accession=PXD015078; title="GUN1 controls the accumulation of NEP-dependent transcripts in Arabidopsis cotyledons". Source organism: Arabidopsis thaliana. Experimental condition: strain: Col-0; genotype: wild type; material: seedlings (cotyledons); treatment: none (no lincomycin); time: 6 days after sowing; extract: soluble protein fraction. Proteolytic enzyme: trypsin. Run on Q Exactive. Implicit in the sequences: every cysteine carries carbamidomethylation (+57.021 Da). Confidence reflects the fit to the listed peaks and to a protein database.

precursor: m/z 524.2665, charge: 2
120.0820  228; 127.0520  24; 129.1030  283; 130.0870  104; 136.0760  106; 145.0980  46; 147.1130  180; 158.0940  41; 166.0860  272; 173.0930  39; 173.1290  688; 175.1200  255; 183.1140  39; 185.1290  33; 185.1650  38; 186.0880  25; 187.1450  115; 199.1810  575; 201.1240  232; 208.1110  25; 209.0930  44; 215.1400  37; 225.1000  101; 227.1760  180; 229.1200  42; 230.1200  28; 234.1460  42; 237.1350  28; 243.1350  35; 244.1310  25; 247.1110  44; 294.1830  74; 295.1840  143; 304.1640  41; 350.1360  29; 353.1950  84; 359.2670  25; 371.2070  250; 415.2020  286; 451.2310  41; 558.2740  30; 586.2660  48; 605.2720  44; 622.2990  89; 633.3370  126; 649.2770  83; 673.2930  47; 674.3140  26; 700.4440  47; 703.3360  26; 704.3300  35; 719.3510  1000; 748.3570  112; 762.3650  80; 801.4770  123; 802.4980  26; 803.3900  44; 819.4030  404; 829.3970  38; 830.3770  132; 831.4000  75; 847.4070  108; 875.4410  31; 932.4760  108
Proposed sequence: SIQPGNFER
Confidence: 0.99
Other possibilities: none
Monoisotopic mass: 1046.5145 Da; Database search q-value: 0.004; Order not shown by the fragments: S1-I2, G5-N6
Peak annotations:
immonium F	120.0820
y1-NH3	158.0940
a2	173.1290
y1	175.1200
b2-H2O	183.1140
b2	201.1240
y2	304.1640
y7-H2O++	415.2020
y3	451.2310
y5-NH3	605.2720
y5	622.2990
y6	719.3510
y7-H2O	829.3970
y7-NH3	830.3770
y7	847.4070